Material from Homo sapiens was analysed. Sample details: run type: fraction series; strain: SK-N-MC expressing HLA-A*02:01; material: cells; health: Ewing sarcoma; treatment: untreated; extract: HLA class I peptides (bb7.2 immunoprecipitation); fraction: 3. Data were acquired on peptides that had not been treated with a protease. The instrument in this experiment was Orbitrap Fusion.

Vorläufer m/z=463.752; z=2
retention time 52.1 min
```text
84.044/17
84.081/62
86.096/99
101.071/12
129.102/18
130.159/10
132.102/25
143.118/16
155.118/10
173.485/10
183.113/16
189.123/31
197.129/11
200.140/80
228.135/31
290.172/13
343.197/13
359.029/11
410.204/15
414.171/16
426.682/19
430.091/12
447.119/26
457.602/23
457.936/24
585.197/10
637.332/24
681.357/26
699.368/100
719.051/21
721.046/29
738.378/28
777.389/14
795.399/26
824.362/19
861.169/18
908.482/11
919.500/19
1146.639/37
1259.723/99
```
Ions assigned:
84.044,imm. Q-NH3
86.096,imm. L/I
101.071,imm. Q
132.102,y1
189.123,y2
200.140,a2
228.135,b2
290.172,y3
410.204,internal PPSQ
637.332,b6
681.357,y7-H2O
699.368,y7
738.378,b7
777.389,b8-H2O
795.399,b8
Likeliest peptide: NLPPSQTGL
Chance of being right: 95%
Elemental formula: C40H67N11O14
Calculated mass: 925.4869 Da
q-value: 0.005
Species: Homo sapiens
Observed mass: 925.489 Da